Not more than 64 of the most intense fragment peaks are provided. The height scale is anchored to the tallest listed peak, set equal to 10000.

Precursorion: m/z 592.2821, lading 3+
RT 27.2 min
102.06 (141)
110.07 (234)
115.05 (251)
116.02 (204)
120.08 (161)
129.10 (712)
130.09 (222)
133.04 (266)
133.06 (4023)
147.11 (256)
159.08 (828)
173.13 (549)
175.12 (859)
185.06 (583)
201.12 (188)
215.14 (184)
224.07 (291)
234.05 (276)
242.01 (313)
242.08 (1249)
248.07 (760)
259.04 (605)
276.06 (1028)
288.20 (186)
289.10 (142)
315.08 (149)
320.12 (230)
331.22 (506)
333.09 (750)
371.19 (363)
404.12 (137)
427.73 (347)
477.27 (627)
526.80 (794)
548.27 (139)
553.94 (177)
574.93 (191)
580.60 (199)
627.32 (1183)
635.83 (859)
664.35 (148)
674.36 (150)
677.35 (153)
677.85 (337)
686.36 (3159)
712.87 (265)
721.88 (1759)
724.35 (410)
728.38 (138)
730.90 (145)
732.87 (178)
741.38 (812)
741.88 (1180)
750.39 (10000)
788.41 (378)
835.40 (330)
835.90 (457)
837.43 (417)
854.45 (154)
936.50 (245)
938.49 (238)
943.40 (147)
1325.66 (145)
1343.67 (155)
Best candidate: DC[Carbamidomethyl]GATW[Dioxidation]VVLGHSERR [fairly high, 90%]
Mods: carbamidomethylation on C2 and dioxidation on W6 | Chemical formula: C73H115N25O25S | Cleavages seen: 11 of 14 | Protein match: Triosephosphate isomerase (TPI1, P60174) | Measured neutral mass: 1773.824 Da
Ion assignments: 102.06 imm. E | 110.07 imm. H | 133.04 imm. C(cam) | 175.12 y1 | 248.07 a2 | 276.06 b2 | 289.10 int. C[Carbamidomethyl]GA | 315.08 b3-H2O | 320.12 int. TW[Dioxidation] | 331.22 y2 | 333.09 b3 | 371.19 y6²⁺ | 404.12 b4 | 427.73 y7²⁺ | 477.27 y8²⁺ | 526.80 y9²⁺ | 553.94 y14³⁺ | 627.32 y10-NH3²⁺ | 635.83 y10²⁺ | 677.35 y11-H2O²⁺ | 677.85 y11-NH3²⁺ | 686.36 y11²⁺ | 712.87 y12-H2O²⁺ | 721.88 y12²⁺ | 724.35 y6-NH3 | 741.38 y6 | 741.88 y13-NH3²⁺ | 750.39 y13²⁺ | 837.43 y7-NH3 | 854.45 y7 | 936.50 y8-NH3

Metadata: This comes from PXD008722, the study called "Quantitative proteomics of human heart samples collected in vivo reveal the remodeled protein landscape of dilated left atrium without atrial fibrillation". Sample from Homo sapiens. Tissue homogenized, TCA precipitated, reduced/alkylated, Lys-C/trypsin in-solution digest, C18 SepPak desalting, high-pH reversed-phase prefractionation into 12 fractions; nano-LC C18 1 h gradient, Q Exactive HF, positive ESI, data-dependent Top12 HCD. Conditions of this sample: material: right atrium biopsy; clinical group: mitral valve regurgitation; fraction: 7. The peptides come from proteins digested with trypsin. Spectra were acquired by HCD fragmentation.